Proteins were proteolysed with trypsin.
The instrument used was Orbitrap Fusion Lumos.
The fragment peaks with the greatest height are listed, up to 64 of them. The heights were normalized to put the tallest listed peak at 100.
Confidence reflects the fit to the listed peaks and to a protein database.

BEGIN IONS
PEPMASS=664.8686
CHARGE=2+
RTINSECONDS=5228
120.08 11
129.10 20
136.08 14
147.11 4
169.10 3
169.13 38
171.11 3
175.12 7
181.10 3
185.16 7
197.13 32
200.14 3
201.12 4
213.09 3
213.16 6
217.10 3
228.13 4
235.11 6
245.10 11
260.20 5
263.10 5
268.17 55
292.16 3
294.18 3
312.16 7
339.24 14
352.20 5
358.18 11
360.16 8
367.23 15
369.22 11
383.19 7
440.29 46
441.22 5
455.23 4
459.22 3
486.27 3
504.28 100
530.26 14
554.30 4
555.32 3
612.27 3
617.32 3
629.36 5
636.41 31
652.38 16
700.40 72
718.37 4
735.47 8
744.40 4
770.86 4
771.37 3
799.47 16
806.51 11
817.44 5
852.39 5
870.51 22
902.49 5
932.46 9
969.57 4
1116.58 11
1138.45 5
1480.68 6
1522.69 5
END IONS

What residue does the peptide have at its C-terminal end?
Lysine, K.

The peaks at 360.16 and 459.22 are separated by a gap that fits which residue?
Between the peaks lies a gap of 99.06, matching valine (V), for which the residue mass is 99.07.

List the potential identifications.
FDPVAVPVPM[Oxidation]IK
Match probability: 99%
Other possibilities: n/a

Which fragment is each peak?
504.28  y4
700.40  y6
268.17  internal-PVA
440.29  y4-CH4SO
636.41  y6-CH4SO
870.51  y8
129.10  y1-H2O
799.47  y7
367.23  internal-PVAV
530.26  b5
806.51  y8-CH4SO
358.18  internal-PM[Oxidation]I
245.10  b2-H2O
360.16  b3
735.47  y7-CH4SO
312.16  internal-DPV
383.19  internal-DPVA
235.11  a2
263.10  b2
260.20  y2
441.22  b4-H2O
147.11  y1
969.57  y9
554.30  internal-PVPM[Oxidation]I
459.22  b4
486.27  y4-H2O
294.18  internal-PVP

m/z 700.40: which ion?
m/z 700.40, ion y6, the last 6 residues (PVPMIK), charge 1+.

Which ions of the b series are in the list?
b2, b3, b4 and b5.